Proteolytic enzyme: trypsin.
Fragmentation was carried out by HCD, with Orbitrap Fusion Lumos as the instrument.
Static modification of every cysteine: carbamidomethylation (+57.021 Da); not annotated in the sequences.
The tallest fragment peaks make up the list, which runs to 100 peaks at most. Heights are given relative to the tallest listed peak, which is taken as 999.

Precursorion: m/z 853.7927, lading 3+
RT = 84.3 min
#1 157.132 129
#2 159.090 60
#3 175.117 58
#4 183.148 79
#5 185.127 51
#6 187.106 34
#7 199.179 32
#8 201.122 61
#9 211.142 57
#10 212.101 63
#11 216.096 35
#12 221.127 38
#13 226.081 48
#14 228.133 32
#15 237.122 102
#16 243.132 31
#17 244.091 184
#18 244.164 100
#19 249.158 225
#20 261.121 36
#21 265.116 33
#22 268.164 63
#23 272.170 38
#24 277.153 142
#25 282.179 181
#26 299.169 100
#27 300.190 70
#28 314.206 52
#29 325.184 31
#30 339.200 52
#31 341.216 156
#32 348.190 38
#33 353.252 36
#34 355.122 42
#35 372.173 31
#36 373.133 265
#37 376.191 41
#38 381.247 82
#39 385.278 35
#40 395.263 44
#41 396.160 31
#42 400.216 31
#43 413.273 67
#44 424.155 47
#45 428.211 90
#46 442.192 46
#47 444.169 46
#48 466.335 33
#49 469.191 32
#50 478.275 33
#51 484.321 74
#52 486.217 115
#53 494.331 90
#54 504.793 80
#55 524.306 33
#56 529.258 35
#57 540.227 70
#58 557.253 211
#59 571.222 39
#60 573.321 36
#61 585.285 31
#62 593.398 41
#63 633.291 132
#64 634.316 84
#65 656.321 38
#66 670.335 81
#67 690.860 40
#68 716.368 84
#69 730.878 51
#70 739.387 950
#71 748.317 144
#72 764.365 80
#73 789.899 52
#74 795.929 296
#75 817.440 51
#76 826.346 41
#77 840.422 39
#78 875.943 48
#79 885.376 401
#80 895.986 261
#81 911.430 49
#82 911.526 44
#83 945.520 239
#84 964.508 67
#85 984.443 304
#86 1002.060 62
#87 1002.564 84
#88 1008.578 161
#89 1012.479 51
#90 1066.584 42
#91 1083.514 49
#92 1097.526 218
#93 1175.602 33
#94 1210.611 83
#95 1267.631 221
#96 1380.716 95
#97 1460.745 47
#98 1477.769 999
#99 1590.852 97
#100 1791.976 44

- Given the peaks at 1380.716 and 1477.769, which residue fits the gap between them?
  The distance between the peaks is 97.053, which fits the residue mass of proline (P), 97.053.

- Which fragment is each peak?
  a2+ = 157.132 | y1+ = 175.117 | int. LP-CO = 183.148 | b2+ = 185.127 | int. VS = 187.106 | int. SL = 201.122 | int. LP = 211.142 | int. NE-CO = 216.096 | int. NE-H2O = 226.081 | int. IN = 228.133 | int. EI = 243.132 | int. NE = 244.091 | int. PLG = 268.164 | int. IVS-H2O = 282.179 | b3+ = 299.169 | int. IVS = 300.190 | int. SLL = 314.206 | int. NEE-H2O = 355.122 | int. EEI = 372.173 | int. NEE = 373.133 | y3+ = 376.191 | int. LPLG = 381.247 | a4+ = 400.216 | int. IVSL = 413.273 | b4+ = 428.211 | int. INEE = 486.217 | int. PLGLL = 494.331 | a5+ = 529.258 | b5-NH3+ = 540.227 | b5+ = 557.253 | int. PLGLLV = 593.398 | y5+ = 633.291 | y11++ = 634.316 | b6+ = 670.335 | y12++ = 690.860 | y13-NH3++ = 730.878 | y13++ = 739.387 | y6+ = 748.317 | y14++ = 795.929 | y7+ = 885.376 | y16++ = 895.986 | y17++ = 945.520 | y8+ = 984.443 | y18++ = 1002.060 | y18++ isotope = 1002.564 | y19++ = 1066.584 | y9+ = 1097.526 | y10+ = 1210.611 | y11+ = 1267.631 | y12+ = 1380.716 | y13-NH3+ = 1460.745 | y13+ = 1477.769 | y14+ = 1590.852

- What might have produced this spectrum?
  AINEEIVSLLPLGLLVHDQESNR - 99%

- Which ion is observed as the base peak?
  The ion at m/z 1477.769 is y13+, corresponding to the last 13 residues (PLGLLVHDQESNR), charge 1+.